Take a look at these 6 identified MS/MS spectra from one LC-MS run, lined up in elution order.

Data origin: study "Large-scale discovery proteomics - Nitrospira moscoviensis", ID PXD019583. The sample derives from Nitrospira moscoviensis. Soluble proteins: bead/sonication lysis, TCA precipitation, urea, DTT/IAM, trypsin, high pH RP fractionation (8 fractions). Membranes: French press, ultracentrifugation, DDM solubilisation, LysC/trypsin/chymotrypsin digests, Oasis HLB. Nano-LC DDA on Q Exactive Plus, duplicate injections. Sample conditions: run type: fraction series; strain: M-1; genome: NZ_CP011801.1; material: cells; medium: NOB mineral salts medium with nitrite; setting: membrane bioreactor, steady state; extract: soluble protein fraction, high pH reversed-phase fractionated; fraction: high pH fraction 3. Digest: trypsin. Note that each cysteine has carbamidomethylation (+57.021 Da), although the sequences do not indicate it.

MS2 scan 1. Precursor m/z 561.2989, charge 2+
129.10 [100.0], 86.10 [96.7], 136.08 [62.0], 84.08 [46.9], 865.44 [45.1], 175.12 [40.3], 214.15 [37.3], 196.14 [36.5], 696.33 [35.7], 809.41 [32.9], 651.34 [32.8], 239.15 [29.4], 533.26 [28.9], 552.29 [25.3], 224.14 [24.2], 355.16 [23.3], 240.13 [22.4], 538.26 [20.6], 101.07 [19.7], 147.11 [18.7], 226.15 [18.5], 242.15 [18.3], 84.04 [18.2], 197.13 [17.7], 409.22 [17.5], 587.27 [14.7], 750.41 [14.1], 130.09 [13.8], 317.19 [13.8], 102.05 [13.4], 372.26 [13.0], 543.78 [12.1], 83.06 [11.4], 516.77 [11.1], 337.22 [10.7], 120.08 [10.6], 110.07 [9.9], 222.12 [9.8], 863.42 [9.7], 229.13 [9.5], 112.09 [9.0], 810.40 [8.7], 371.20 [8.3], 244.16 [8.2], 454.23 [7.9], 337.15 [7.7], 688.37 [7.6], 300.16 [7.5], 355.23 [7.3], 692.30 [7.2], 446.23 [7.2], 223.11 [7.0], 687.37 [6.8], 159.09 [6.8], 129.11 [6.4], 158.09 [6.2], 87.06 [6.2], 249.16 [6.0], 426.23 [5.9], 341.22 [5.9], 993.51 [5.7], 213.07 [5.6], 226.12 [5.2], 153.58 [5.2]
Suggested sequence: QKDVLESFR
Confidence in the match: 99%
Modifications: none
Monoisotopic mass: 1120.5877 Da
Bond coverage: 6 of 8
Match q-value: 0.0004
Precursor neutral mass: 1120.583 Da
Marked peaks: 84.04 (imm E-H2O), 84.08 (imm K-NH3), 86.10 (imm L/I), 101.07 (a(1)), 102.05 (imm E), 112.09 (imm R-NH3), 120.08 (imm F), 129.11 (imm R), 158.09 (y(1)-NH3), 175.12 (y(1)), 239.15 (b(2)-H2O), 240.13 (b(2)-NH3), 355.16 (b(3)-NH3), 409.22 (y(3)), 454.23 (b(4)-NH3), 538.26 (y(4)), 552.29 (p-H2O++), 651.34 (y(5)), 750.41 (y(6)), 865.44 (y(7))

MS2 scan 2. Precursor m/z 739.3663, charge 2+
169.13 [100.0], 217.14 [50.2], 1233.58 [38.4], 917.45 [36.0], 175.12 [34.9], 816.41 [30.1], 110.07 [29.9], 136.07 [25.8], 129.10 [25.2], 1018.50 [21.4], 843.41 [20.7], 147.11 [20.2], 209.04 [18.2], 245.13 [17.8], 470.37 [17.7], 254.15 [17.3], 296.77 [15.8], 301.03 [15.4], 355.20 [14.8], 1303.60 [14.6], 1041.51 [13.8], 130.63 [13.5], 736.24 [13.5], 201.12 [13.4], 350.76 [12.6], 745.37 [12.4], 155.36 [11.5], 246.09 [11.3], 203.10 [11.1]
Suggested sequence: LMGGTTTAQEEIAR
Confidence in the match: 90%
Modifications: none
Monoisotopic mass: 1476.7242 Da
Bond coverage: 6 of 13
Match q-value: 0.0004
Precursor neutral mass: 1476.718 Da
Marked peaks: 175.12 (y(1)), 203.10 (internal TT), 217.14 (a(2)), 245.13 (b(2)), 246.09 (internal MGG), 745.37 (y(6)), 816.41 (y(7)), 843.41 (b(9)-H2O), 917.45 (y(8)), 1018.50 (y(9)), 1233.58 (y(12)), 1303.60 (b(13))

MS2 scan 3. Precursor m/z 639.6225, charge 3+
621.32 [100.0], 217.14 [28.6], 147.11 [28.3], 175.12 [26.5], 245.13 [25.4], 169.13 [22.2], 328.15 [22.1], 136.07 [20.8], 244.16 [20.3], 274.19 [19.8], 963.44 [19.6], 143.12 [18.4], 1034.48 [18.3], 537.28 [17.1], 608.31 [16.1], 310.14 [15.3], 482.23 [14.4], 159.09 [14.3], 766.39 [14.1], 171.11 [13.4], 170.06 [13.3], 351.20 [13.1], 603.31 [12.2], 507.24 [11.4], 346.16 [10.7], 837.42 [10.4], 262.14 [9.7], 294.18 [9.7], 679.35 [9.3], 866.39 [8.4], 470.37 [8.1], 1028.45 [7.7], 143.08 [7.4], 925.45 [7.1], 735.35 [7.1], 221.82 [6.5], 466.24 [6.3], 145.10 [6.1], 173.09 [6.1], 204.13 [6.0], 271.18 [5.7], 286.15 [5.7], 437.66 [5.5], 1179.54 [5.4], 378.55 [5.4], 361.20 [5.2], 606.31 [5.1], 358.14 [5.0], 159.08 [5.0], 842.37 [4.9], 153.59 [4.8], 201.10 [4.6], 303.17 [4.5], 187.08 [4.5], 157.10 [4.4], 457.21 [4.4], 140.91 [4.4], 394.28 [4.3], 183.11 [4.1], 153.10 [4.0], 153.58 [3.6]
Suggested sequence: AVMCASTGNTSASAAAYGAR
Confidence in the match: 90%
Modifications: only the fixed ones
Monoisotopic mass: 1915.8516 Da
Bond coverage: 9 of 19
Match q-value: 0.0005
Precursor neutral mass: 1915.846 Da
Marked peaks: 136.07 (imm Y), 143.12 (a(2)), 153.10 (b(2)-H2O), 171.11 (b(2)), 175.12 (y(1)), 286.15 (y(3)-NH3), 303.17 (y(3)), 466.24 (y(4)), 537.28 (y(5)), 608.31 (y(6)), 679.35 (y(7)), 766.39 (y(8)), 837.42 (y(9)), 1179.54 (y(13)-NH3)

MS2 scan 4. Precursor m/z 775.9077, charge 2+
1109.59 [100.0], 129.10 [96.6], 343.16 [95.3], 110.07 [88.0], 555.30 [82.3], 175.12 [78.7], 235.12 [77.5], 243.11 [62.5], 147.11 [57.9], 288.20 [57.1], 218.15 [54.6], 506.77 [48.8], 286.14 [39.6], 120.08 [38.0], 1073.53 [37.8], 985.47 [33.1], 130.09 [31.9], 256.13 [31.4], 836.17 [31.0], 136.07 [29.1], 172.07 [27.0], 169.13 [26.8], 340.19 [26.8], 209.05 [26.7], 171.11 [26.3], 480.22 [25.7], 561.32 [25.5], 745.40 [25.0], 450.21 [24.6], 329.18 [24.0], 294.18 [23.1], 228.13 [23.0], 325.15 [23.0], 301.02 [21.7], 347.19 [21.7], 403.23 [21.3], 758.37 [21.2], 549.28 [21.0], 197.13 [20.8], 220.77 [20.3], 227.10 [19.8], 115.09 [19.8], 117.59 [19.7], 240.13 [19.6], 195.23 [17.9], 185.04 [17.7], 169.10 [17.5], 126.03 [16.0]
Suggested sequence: DGLGVPHQSVTIEAK
Confidence in the match: 99%
Modifications: none
Monoisotopic mass: 1549.8100 Da
Bond coverage: 8 of 14
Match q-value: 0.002
Precursor neutral mass: 1549.801 Da
Marked peaks: 110.07 (imm H), 129.10 (y(1)-H2O), 130.09 (y(1)-NH3), 147.11 (y(1)), 169.13 (internal VP-CO), 171.11 (internal GL), 197.13 (internal VP), 218.15 (y(2)), 228.13 (internal GLG), 235.12 (internal PH), 286.14 (b(3)), 325.15 (b(4)-H2O), 329.18 (y(3)-H2O), 343.16 (b(4)), 347.19 (y(3)), 450.21 (internal PHQS), 506.77 (y(9)++), 555.30 (y(10)++), 561.32 (y(5)), 1073.53 (b(11)-H2O), 1109.59 (y(10))

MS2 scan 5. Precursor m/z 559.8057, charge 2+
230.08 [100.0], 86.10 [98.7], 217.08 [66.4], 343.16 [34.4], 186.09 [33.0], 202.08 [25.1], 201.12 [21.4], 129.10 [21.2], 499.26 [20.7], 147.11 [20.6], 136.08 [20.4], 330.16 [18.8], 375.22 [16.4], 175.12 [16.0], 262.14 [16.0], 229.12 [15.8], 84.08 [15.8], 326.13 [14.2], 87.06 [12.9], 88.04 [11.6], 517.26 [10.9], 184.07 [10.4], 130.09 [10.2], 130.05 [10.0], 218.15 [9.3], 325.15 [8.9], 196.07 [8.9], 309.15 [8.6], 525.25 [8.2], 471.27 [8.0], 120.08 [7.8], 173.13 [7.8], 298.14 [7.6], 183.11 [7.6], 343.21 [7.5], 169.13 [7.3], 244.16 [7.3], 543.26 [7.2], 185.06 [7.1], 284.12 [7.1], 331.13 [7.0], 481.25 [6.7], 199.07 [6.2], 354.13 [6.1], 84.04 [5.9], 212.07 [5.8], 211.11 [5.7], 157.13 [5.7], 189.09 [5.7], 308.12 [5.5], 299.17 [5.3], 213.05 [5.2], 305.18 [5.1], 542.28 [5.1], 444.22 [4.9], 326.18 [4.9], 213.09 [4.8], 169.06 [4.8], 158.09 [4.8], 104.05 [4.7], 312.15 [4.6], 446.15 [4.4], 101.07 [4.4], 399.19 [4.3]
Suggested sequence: VTVALMEEVK
Confidence in the match: 90%
Modifications: none
Monoisotopic mass: 1117.6053 Da
Bond coverage: 3 of 9
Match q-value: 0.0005
Precursor neutral mass: 1117.597 Da
Marked peaks: 84.04 (imm E-H2O), 84.08 (imm K-NH3), 86.10 (imm L/I), 104.05 (imm M), 129.10 (y(1)-H2O), 130.09 (y(1)-NH3), 147.11 (y(1)), 173.13 (a(2)), 183.11 (b(2)-H2O), 201.12 (b(2)), 309.15 (y(5)-H2O++), 375.22 (y(3))

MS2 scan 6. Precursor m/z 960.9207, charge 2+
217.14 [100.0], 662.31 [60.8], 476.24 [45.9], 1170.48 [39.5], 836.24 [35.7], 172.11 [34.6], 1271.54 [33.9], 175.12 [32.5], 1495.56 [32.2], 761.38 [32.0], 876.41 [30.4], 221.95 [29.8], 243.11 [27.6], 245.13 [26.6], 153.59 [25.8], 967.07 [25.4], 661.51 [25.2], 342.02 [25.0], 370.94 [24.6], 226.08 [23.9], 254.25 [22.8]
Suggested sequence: MIQNYTYMDVADNSGAK
Confidence in the match: 90%
Modifications: none
Monoisotopic mass: 1919.8393 Da
Bond coverage: 6 of 16
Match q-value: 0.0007
Precursor neutral mass: 1919.827 Da
Marked peaks: 217.14 (a(2)), 243.11 (internal QN), 245.13 (b(2)), 476.24 (y(5)), 662.31 (y(7)), 761.38 (y(8)), 876.41 (y(9)), 1271.54 (y(12))